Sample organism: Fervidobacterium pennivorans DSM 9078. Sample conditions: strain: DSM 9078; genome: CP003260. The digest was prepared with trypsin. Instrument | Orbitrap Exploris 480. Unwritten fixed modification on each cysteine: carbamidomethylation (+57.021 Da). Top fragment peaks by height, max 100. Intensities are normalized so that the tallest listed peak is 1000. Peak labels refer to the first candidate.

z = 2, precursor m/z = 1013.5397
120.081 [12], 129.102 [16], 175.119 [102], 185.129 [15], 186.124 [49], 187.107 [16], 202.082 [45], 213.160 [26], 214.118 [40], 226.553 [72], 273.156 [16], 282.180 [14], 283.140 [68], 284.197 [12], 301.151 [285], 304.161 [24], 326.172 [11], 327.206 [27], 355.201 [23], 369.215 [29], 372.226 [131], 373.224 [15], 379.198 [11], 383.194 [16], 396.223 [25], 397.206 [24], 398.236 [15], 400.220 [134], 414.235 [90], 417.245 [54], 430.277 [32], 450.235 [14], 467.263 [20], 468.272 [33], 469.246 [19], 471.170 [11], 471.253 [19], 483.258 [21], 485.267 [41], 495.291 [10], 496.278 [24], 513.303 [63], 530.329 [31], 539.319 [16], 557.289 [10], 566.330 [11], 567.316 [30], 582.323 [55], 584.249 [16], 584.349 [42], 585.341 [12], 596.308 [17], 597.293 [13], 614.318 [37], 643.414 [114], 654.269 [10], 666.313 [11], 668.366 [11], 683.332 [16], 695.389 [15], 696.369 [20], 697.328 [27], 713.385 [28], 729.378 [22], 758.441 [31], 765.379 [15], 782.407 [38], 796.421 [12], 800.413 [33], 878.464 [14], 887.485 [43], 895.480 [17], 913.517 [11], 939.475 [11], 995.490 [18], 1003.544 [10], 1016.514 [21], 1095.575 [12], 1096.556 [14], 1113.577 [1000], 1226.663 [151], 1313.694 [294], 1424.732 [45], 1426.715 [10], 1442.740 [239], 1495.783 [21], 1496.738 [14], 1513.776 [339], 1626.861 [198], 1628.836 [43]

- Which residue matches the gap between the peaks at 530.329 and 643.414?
  Peak-to-peak difference 113.085; matches leucine or isoleucine (L/I), residue mass 113.084.

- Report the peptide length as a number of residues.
  18 residues in total.

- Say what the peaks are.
  y1 +R (175.119), y2 +E (304.161), y3 +L (417.245), y4 +I (530.329), y5 +I (643.414), y6 +D (758.441), y7 +E (887.485), y9 +PE (1113.577), y9(2+) (557.289), y10 +L (1226.663), y11 +S (1313.694), y12 +E (1442.740), y13 +A (1513.776), y14 +L (1626.861), b2 +VS (187.107), b3 +N (301.151), b4 +V (400.220), b5 +L (513.303), b7 +AE (713.385), b8 +S (800.413), b14 (1496.738), y9-H2O (1095.575), y9-NH3 (1096.556), y12-H2O (1424.732), b3-H2O (283.140), b4-NH3 (383.194), b5-H2O (495.291), b5-NH3 (496.278), b6-H2O (566.330), b6-NH3 (567.316), b8-H2O (782.407), b9-H2O (895.480), a3 (273.156), a4 (372.226), internal-LA (185.129), internal-NV-CO (186.124), internal-SN (202.082), internal-VL (213.160), internal-NV (214.118), internal-VLA (284.197), internal-SNVL (414.235), internal-PEED (471.170)

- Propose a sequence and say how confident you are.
  VSNVLAESLPEEDIILER
Posterior probability: 0.99

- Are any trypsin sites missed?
  Zero.